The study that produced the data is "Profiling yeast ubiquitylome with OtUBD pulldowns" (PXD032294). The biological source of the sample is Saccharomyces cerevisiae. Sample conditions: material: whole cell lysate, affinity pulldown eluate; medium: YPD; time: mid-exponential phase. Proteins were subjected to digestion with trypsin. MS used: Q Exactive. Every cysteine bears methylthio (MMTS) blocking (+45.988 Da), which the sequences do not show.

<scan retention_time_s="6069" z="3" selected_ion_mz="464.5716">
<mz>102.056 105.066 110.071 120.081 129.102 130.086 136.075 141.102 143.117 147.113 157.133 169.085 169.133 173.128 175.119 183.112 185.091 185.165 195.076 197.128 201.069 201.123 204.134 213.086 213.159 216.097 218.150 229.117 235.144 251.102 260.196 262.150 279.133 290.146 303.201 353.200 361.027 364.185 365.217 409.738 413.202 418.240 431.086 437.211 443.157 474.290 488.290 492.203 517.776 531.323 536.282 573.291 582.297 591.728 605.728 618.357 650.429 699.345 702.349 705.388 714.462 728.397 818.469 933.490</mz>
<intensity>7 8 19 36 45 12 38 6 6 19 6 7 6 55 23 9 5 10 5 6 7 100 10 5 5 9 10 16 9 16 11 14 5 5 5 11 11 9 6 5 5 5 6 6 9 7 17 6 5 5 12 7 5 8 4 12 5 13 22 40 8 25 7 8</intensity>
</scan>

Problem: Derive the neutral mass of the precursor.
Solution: Taking the proton mass 1.00728 off the m/z and then multiplying by 3 gives 1390.693 Da.

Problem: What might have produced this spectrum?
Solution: DLETDISSLKDR, probability 0.99

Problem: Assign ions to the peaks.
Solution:
E immonium 102.06
y1 175.12
a2 201.12
b2 229.12
y2 290.15
y6++ 353.20
y7++ 409.74
y3 418.24
y9++ 517.78
y4 531.32
y10-H2O++ 573.29
y10++ 582.30
y5 618.36
y6 705.39
y7 818.47
y8 933.49

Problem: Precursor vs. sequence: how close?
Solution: The m/z calculates to 464.5719, so the error is -0.7 ppm.

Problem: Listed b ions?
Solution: b2.

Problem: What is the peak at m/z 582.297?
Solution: The peak at m/z 582.297 comes from y10++, that is, the last 10 residues (ETDISSLKDR), charge 2+.

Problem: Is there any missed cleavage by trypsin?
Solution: Cleavage did not occur after K10; the total is 1.